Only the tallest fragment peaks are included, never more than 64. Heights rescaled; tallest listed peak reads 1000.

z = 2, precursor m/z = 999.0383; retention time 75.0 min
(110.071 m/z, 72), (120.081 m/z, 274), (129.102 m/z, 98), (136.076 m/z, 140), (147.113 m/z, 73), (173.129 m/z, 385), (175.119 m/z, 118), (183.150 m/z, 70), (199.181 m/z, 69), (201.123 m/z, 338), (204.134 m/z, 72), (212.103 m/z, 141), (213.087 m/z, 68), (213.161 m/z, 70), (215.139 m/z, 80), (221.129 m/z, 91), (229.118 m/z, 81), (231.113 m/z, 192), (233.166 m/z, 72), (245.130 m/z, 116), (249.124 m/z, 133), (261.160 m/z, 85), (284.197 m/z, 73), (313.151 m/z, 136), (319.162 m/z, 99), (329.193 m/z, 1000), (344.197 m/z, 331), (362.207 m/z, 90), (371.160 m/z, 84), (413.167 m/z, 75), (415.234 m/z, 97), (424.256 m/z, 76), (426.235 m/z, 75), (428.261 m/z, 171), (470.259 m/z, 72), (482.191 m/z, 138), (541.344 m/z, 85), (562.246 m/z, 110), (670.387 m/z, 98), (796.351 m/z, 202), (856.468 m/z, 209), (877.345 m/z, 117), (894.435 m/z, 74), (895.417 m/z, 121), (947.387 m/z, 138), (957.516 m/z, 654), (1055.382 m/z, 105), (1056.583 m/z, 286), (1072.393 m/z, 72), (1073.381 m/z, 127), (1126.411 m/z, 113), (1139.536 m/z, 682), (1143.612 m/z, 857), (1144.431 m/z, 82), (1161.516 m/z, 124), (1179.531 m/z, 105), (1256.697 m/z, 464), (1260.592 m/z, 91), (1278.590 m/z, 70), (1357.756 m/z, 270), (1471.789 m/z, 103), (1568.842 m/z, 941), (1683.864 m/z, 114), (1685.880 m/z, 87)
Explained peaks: 175.119 is y1 +R, 329.193 is y3 +PG, 428.261 is y4 +V, 541.344 is y5 +L, 670.387 is y6 +E, 856.468 is y7 +W, 957.516 is y8 +T, 1056.583 is y9 +V, 1143.612 is y10 +S, 1256.697 is y11 +L, 1357.756 is y12 +T, 1471.789 is y13 +N, 1568.842 is y14 +P, 1683.864 is y15 +D, 201.123 is b2 +SL, 173.129 is a2, 212.103 is int. PN, 213.087 is int. DP, 213.161 is int. LV, 215.139 is int. TL, 229.118 is int. LD, 313.151 is int. PNT, 426.235 is int. PNTL
Top hit: SLLDPNTLSVTWELVPGR (99%)
PTMs: none; Explained intensity: 57%; Bonds covered: 15 of 17

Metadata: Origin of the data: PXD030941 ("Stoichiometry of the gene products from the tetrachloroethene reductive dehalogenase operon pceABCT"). The proteins had been digested by trypsin. The data come from Orbitrap Exploris 480.